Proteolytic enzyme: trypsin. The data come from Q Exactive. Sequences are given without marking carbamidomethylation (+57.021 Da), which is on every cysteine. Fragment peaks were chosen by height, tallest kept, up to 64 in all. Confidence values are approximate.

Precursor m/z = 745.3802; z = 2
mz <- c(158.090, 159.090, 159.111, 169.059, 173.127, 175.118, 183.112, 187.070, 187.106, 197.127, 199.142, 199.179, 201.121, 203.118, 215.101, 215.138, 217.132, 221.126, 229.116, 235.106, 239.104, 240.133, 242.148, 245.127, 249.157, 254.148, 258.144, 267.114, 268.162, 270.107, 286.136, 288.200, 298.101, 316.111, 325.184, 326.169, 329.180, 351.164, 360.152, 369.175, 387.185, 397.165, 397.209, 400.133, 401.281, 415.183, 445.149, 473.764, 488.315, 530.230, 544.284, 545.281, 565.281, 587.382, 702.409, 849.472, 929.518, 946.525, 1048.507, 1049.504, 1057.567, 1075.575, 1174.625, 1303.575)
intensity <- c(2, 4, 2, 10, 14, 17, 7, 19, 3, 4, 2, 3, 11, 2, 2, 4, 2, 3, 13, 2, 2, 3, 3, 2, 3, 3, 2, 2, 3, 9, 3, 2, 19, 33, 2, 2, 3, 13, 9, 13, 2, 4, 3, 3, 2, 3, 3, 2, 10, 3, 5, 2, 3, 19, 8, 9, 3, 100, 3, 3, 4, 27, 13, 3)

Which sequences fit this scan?
EGEVEPFDVSIIR
Conf.: very high

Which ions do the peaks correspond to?
y8 = 946.525; b3 = 316.111; y9 = 1075.575; b2 = 187.070; b3-H2O = 298.101; y5 = 587.382; y1 = 175.118; int. SI-CO = 173.127; int. EV = 229.116; y10 = 1174.625; int. SI = 201.121; y4 = 488.315; b2-H2O = 169.059; y7 = 849.472; int. PFD = 360.152; y6 = 702.409; int. SI-H2O = 183.112; b4-H2O = 397.165; y9-H2O = 1057.567; int. VS = 187.106; int. GEV = 286.136; y8-NH3 = 929.518; b4 = 415.183; int. DV = 215.101; int. PF-CO = 217.132; a4 = 387.185; y2 = 288.200; y8 2+ = 473.764; y1-NH3 = 158.090; int. VEP = 326.169; y3 = 401.281; int. VS-CO = 159.111; int. PF = 245.127